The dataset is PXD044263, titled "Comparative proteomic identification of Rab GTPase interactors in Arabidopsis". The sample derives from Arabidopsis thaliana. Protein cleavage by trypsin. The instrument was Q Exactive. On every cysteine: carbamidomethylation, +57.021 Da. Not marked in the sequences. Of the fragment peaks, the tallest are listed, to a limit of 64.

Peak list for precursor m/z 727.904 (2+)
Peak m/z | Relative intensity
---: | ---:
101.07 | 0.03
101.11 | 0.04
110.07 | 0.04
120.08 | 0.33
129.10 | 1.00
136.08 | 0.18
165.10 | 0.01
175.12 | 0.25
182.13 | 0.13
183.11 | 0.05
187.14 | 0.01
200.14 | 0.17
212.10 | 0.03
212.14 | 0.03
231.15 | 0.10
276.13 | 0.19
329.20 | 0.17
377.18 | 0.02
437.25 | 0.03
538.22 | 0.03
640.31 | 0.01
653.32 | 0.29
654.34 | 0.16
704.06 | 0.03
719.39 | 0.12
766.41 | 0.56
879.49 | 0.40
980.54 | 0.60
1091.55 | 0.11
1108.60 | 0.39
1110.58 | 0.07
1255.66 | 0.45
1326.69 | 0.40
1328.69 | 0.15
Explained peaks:
  101.07 Imm-Q
  101.11 a1
  120.08 Imm-F
  136.08 Imm-Y
  175.12 y1
  182.13 b2-H2O
  183.11 b2-NH3
  200.14 b2
  276.13 int(FQ)
  329.20 b3-H2O
  377.18 int(FQT)
  437.25 y3
  653.32 y5
  719.39 prec-NH3 2+
  766.41 y6
  879.49 y7
  980.54 y8
  1108.60 y9
  1255.66 y10
  1326.69 y11
Top hit: KAFQTILSEVYR, probability 99%
Elemental formula: C67H107N17O19 | Calculated monoisotopic mass: 1453.7929 Da | Matched intensity: 73% | Bonds covered: 9 of 11 | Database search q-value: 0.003 | Neutral mass: 1453.793 Da | Specificity: one end was not made by the enzyme